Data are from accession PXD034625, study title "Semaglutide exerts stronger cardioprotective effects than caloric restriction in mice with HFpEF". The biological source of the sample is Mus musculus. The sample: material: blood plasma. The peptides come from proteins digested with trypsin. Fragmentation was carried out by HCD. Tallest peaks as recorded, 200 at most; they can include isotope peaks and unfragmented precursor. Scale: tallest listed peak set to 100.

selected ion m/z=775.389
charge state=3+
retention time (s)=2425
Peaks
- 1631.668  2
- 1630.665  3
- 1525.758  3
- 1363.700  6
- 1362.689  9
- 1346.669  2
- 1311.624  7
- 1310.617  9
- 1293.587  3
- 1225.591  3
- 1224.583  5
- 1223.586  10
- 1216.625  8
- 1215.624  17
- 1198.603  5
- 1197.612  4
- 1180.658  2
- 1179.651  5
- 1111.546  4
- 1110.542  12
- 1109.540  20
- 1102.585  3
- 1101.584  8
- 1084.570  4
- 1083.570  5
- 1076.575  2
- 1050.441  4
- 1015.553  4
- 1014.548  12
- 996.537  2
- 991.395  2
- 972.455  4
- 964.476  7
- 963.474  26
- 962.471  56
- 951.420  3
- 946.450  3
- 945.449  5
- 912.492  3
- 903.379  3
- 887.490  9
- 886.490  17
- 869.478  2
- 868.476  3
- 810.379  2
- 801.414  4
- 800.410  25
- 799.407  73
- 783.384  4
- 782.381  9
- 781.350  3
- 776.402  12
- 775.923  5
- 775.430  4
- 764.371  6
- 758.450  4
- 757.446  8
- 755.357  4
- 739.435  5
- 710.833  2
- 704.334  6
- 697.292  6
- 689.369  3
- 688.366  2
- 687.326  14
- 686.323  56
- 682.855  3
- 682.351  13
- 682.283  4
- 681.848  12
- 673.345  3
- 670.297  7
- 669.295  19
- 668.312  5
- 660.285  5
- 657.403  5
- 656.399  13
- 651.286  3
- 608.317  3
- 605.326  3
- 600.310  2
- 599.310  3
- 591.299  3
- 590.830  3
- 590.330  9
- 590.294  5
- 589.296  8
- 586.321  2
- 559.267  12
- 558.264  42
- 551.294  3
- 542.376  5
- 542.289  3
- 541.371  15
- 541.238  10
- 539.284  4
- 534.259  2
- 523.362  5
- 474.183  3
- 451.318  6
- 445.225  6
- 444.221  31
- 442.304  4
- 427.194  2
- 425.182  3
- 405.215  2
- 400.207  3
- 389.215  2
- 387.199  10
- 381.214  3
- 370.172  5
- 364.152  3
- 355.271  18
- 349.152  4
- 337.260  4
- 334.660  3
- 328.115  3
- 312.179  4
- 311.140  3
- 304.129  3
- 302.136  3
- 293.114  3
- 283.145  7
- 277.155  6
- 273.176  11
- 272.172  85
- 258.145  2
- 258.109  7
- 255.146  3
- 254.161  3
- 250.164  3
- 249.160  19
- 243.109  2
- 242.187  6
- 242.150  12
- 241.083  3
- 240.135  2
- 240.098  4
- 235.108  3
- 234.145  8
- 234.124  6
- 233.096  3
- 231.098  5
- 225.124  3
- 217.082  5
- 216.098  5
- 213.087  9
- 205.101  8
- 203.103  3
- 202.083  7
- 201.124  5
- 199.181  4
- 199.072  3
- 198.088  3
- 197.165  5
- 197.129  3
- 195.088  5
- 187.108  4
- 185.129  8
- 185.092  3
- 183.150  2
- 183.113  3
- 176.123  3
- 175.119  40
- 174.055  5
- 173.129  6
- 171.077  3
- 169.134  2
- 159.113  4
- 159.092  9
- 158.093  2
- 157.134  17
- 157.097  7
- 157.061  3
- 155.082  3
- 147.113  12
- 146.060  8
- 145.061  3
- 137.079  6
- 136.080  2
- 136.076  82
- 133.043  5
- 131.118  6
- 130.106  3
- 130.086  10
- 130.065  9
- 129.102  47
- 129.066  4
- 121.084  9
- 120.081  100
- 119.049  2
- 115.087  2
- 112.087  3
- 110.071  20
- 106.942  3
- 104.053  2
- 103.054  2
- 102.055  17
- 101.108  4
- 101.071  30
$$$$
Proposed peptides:
- KLISVDTEQSNFYLQNGPDR: 0.99
PTMs: none | Calculated monoisotopic mass: 2323.1444 Da | Intensity explained: 70% | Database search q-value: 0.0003 | Precursor neutral mass: 2323.145 Da | Order taken from the database: K1-L2, P18-D19
Peak assignments: 175.119 y1; 387.199 y3; 444.221 y4; 558.264 y5; 686.323 y6; 799.407 y7; 400.207 y7^2; 962.471 y8; 1109.540 y9; 1223.586 y10; 1310.617 y11; 242.187 b2; 355.271 b3; 442.304 b4; 541.371 b5; 656.399 b6; 757.446 b7; 886.490 b8; 1014.548 b9; 1101.584 b10; 551.294 b10^2; 1215.624 b11; 608.317 b11^2; 1362.689 b12; 681.848 b12^2; 1525.758 b13; 158.093 y1-NH3; 370.172 y3-NH3; 427.194 y4-NH3; 541.238 y5-NH3; 668.312 y6-H2O; 669.295 y6-NH3; 334.660 y6-H2O^2; 782.381 y7-NH3; 945.449 y8-NH3; 1293.587 y11-NH3; 710.833 y12-H2O^2; 337.260 b3-H2O; 169.134 b3-H2O^2; 523.362 b5-H2O; 739.435 b7-H2O; 868.476 b8-H2O; 996.537 b9-H2O; 1083.570 b10-H2O; 542.289 b10-H2O^2; 1197.612 b11-H2O; 1198.603 b11-NH3; 599.310 b11-H2O^2; 101.108 a1; 155.082 int(GP); 159.113 int(SV-CO); 173.129 int(IS-CO); 183.113 int(IS-H2O); 185.092 int(PD-CO); 187.108 int(SV); 198.088 int(QS-H2O); 199.072 int(DT-H2O); 201.124 int(IS); 202.083 int(SN); 203.103 int(TE-CO); 213.087 int(PD); 216.098 int(QS); 217.082 int(DT); 231.098 int(TE); 240.098 int(EQ-H2O); 242.150 int(LQ); 243.109 int(QN); 249.160 int(YL-CO); 258.109 int(EQ); 277.155 int(YL); 283.145 int(FY-CO); 302.136 int(SVD); 311.140 int(FY); 349.152 int(SNF); 405.215 int(YLQ); 425.182 int(NFY); 474.183 int(DTEQ); 101.071 imm. Q; 102.055 imm. E; 112.087 imm. R-NH3; 120.081 imm. F; 136.076 imm. Y; 121.084 imm. F M+1; 137.079 imm. Y M+1; 176.123 y1 M+1; 250.164 int(YL-CO) M+1; 445.225 y4 M+1; 542.376 b5 M+1; 559.267 y5 M+1; 657.403 b6 M+1; 670.297 y6-NH3 M+1; 682.351 b12^2 M+1; 682.855 b12^2 M+2; 687.326 y6 M+1; 758.450 b7 M+1; 783.384 y7-NH3 M+1; 800.410 y7 M+1; 801.414 y7 M+2; 869.478 b8-H2O M+1; 887.490 b8 M+1; 946.450 y8-NH3 M+1; 963.474 y8 M+1; 964.476 y8 M+2; 1015.553 b9 M+1; 1084.570 b10-H2O M+1; 1102.585 b10 M+1; 1110.542 y9 M+1; 1111.546 y9 M+2; 1216.625 b11 M+1; 1224.583 y10 M+1; 1225.591 y10 M+2; 1311.624 y11 M+1; 1363.700 b12 M+1